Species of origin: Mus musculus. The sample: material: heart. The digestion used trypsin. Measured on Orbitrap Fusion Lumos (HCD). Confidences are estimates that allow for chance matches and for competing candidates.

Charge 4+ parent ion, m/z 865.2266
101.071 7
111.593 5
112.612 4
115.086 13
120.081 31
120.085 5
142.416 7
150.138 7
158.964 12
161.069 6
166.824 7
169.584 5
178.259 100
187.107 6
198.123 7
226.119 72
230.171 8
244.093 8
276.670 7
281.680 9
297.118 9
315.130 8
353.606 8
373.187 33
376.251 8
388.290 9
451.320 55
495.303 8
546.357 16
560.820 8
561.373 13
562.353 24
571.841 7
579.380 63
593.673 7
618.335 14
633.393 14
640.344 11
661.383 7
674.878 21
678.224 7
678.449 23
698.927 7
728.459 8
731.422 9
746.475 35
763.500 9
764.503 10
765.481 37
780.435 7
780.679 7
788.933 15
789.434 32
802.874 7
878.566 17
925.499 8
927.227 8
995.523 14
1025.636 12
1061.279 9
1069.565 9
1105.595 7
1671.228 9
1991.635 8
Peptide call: AGLSLK[TMTpro]DMDLIDVNEAFAPQFLSVQK[TMTpro]
Probability: 0.99
Competing matches: none close
PTMs: a TMTpro tag on K6 and a TMTpro tag on K26
Calculated mass: 3456.8824 Da
Precursor error: -1.5 ppm
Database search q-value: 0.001
Protein: 3-ketoacyl-CoA thiolase, mitochondrial (Acaa2, Q8BWT1)
Species: Mus musculus
Assigned peaks:
- 451.320: y1
- 579.380: y2
- 678.449: y3
- 765.481: y4
- 878.566: y5
- 1025.636: y6
- 495.303: b7++
- 560.820: b8++
- 618.335: b9++
- 674.878: b10++
- 731.422: b11++
- 788.933: b12++
- 995.523: b16++
- 561.373: y2-H2O
- 562.353: y2-NH3
- 281.680: y2-NH3++
- 101.071: a2
- 297.118: int. NEA-H2O
- 315.130: int. NEA
- 373.187: int. PQF
- 120.081: imm. F